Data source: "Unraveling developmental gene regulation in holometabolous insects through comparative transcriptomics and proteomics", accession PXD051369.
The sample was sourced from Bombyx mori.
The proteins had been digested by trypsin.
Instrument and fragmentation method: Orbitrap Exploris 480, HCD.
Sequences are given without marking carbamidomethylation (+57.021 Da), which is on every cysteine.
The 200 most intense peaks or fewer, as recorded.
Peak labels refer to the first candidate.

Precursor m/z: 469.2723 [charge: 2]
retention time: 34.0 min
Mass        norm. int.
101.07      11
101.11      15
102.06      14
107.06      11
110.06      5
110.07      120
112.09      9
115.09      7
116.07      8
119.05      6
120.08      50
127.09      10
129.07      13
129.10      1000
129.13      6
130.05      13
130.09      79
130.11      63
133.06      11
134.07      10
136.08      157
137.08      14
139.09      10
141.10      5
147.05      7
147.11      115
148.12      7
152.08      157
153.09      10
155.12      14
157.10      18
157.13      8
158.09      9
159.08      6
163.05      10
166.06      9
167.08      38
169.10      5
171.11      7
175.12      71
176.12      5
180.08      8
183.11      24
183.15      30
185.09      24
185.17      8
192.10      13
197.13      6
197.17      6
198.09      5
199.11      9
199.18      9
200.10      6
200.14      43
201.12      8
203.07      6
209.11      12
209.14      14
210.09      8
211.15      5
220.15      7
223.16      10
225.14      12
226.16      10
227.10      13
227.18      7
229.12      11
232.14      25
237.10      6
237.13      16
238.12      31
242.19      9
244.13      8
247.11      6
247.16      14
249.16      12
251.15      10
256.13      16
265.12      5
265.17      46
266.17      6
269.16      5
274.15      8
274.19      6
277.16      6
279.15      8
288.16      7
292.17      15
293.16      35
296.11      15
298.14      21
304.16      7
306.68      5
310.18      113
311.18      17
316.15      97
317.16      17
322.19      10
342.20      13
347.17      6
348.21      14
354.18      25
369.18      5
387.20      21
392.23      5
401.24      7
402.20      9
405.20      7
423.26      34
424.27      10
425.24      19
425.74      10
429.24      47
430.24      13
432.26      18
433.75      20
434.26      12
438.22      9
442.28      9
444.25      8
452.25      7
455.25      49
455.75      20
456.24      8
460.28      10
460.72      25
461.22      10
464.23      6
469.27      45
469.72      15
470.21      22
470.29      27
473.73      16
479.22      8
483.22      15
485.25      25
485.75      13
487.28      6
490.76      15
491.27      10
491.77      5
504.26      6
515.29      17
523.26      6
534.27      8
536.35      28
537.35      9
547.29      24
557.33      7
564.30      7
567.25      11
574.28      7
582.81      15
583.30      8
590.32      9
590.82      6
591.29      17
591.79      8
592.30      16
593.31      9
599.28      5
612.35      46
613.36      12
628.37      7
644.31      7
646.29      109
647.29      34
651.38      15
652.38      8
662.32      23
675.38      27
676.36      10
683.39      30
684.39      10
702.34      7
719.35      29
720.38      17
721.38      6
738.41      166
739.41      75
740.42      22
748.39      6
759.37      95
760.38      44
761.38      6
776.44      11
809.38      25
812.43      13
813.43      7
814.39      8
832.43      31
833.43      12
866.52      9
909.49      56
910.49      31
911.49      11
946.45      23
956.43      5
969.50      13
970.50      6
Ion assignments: [(147.11, "y1+"), (310.18, "y2+"), (423.26, "y3+"), (536.35, "y4+"), (651.38, "y5+"), (738.41, "y6+"), (433.75, "y7++"), (200.14, "b2+"), (402.20, "b4+"), (515.29, "b5+"), (628.37, "b6+"), (129.10, "y1-H2O+"), (130.09, "y1-NH3+"), (292.17, "y2-H2O+"), (425.24, "y7-NH3++"), (183.11, "b2-NH3+"), (269.16, "b3-H2O+"), (298.14, "int. SDI-H2O"), (316.15, "int. SDI"), (429.24, "int. SDIL"), (444.25, "int. KSDI"), (101.11, "immonium K"), (136.08, "immonium Y"), (137.08, "immonium Y 13C"), (148.12, "y1+ 13C"), (311.18, "y2+ 13C"), (317.16, "int. SDI 13C"), (424.27, "y3+ 13C"), (425.74, "y7-NH3++ 13C"), (430.24, "int. SDIL 13C"), (434.26, "y7++ 13C"), (537.35, "y4+ 13C"), (652.38, "y5+ 13C"), (739.41, "y6+ 13C"), (740.42, "y6+ 13C2")]
Best candidate: AKSDILYK
Confidence: very high
Modified residues: none; Calculated mass: 936.5280 Da; Matched intensity: 45%; Cleavages seen: 7 of 7; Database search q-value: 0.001; Species: Bombyx mori; Precursor neutral mass: 936.530 Da; Order not fixed by the main ion series: none
Likely interfering peptide: KVPIHLQSSQNR/3 at m/z 469.60, with y1+ 175.12, y4+ 504.26, y5+ 591.29, y6+ 719.35, y7+ 832.43, y8+ 969.50